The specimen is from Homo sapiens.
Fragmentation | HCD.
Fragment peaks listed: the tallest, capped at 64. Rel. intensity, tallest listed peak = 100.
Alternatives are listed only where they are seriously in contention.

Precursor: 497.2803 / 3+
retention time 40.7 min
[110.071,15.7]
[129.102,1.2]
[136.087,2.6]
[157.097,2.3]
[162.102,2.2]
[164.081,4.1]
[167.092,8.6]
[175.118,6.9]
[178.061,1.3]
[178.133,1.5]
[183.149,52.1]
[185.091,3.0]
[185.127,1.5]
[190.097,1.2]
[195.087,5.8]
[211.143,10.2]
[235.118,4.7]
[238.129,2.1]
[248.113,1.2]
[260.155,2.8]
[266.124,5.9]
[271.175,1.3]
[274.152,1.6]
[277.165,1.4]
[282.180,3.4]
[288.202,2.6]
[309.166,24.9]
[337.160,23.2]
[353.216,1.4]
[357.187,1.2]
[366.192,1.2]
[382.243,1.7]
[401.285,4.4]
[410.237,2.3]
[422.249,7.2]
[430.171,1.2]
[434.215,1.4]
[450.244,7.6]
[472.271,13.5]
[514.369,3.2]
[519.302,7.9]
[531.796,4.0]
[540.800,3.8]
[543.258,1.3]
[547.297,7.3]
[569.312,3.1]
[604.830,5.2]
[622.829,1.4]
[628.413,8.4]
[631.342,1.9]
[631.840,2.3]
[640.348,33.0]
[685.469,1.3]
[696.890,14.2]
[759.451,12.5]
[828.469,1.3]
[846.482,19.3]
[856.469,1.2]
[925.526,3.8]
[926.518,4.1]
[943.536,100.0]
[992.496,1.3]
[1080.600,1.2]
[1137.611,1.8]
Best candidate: PIAAGHPSMNLLLR - very strong
PTMs: none; Monoisotopic mass: 1488.8235 Da; Protein: Isocitrate dehydrogenase [NAD] subunit alpha, mitochondrial (IDH3A, P50213)
Peak assignments:
175.118	y1
288.202	y2
401.285	y3
514.369	y4
628.413	y5
759.451	y6
846.482	y7
943.536	y8
472.271	y8^2+
1080.600	y9
540.800	y9^2+
1137.611	y10
569.312	y10^2+
604.830	y11^2+
640.348	y12^2+
696.890	y13^2+
211.143	b2
282.180	b3
353.216	b4
410.237	b5
547.297	b6
274.152	b6^2+
366.192	b8^2+
271.175	y2-NH3
828.469	y7-H2O
925.526	y8-H2O
531.796	y9-H2O^2+
631.342	y12-H2O^2+
631.840	y12-NH3^2+
357.187	b8-H2O^2+
183.149	a2
382.243	a5
519.302	a6
157.097	int. PS-CO
167.092	int. GH-CO
185.091	int. PS
185.127	int. IA
195.087	int. GH
235.118	int. HP
266.124	int. AGH
337.160	int. AAGH
430.171	int. PSMN
543.258	int. PSMNL
110.071	H immonium